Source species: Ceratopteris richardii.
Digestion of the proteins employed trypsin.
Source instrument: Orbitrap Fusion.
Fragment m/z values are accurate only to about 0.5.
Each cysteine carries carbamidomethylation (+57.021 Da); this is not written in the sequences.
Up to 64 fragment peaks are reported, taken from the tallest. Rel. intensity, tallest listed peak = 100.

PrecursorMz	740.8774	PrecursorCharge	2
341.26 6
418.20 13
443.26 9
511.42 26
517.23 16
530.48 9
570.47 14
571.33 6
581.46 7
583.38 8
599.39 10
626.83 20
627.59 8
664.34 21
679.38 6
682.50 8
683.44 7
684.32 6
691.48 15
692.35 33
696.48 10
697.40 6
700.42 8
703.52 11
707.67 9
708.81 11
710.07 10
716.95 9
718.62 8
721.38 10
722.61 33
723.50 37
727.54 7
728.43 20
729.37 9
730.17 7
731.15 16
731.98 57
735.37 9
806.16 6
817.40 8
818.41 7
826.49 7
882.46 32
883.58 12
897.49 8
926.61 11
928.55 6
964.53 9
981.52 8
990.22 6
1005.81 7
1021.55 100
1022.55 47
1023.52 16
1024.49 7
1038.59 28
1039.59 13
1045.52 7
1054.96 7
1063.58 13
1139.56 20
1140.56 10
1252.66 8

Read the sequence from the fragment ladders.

The precursor at m/z 740.8774, charge 2+, has a neutral mass of 1479.740 Da.

y series, read from the C-terminus, starting from water plus a proton (19.018):
y ion 418.20: +399.18 = a gap that this step does not resolve
y ion 517.23: +99.03 = V
y ion 664.34: +147.11 = F
y ion 735.37: +71.03 = A
y ion 882.46: +147.09 = possibly F, or M(+15.99)
y ion 981.52: +99.06 = V
y ion 1038.59: +57.07 = G
y ion 1139.56: +100.97 = T
y ion 1252.66: +113.10 = L/I
Difference between MH+ and the last y ion: 228.09 = a gap consistent with D + L/I, or E + V, or M + P, or N + N

The b-ion series, read from the N-terminus, with a start of 1.007 (one proton):
b ion 443.26: +442.25 = a gap that this step does not resolve
b ion 599.39: +156.13 = a gap consistent with R, or G + V
b ion 817.40: +218.01 = a gap consistent with A + F, or A + M(+15.99), or M + S
b ion 964.53: +147.13 = F
b ion 1063.58: +99.05 = V
Going from the last b ion to the whole peptide (MH+ minus water): 399.16 = a gap that this step does not resolve

Sequence with mass gaps: [228.09]LTGV[147.09]AFV[399.18]. I and L are not distinguished.

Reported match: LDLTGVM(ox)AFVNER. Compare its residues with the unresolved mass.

LD weighs 228.111, for the gap of 228.09.
M(ox) weighs 147.035, for the gap of 147.09.
NER weighs 399.187, for the gap of 399.18.
Whole peptide: calculated 1479.739 Da, measured 1479.740.

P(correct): 0.99
Labelled peaks:
mz,ion
418.20,y3
443.26,b4
517.23,y4
570.47,y10++
581.46,b6-H2O
599.39,b6
626.83,y11++
664.34,y5
728.43,b7-H2O
729.37,b7-H2O M+1
731.98,precursor-H2O++
735.37,y6
817.40,b8
882.46,y7
883.58,y7 M+1
964.53,b9
981.52,y8
1038.59,y9
1039.59,y9 M+1
1045.52,b10-H2O
1063.58,b10
1139.56,y10
1140.56,y10 M+1
1252.66,y11